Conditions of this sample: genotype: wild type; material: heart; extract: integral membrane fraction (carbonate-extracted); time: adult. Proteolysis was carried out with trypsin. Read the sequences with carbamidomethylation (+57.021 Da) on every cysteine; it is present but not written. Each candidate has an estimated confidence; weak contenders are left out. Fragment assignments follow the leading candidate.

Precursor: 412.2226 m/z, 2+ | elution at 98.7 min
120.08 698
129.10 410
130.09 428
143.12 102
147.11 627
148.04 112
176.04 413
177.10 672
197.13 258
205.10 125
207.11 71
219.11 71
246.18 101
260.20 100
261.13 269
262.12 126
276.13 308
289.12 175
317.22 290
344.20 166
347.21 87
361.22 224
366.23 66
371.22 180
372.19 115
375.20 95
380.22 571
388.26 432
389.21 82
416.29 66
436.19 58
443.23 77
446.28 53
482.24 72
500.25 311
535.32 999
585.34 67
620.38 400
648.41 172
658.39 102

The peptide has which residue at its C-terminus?
K (lysine).

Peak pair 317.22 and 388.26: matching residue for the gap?
With a residue mass of 71.04, alanine (A) matches the gap of 71.04.

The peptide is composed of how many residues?
It has 7 residues.

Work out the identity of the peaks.
- y1 +K, 147.11
- y2 +I, 260.20
- y3 +G, 317.22
- y4 +A, 388.26
- y5 +F, 535.32
- y6 +I, 648.41
- b1 +[+27.9949]-M[+15.9949], 176.04
- b2 +I, 289.12
- b3 +F, 436.19
- y1-H2O, 129.10
- y1-NH3, 130.09
- b3-CH4SO, 372.19
- b4-CH4SO, 443.23
- b5-CH4SO, 500.25
- a1, 148.04
- a2, 261.13
- p-CH4SO^2+, 380.22
- internal-FA, 219.11
- internal-FAG, 276.13
- F immonium, 120.08

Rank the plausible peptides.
{"[+27.9949]-M[+15.9949]IFAGIK": 0.90}

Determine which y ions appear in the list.
y1, y2, y3, y4, y5 and y6.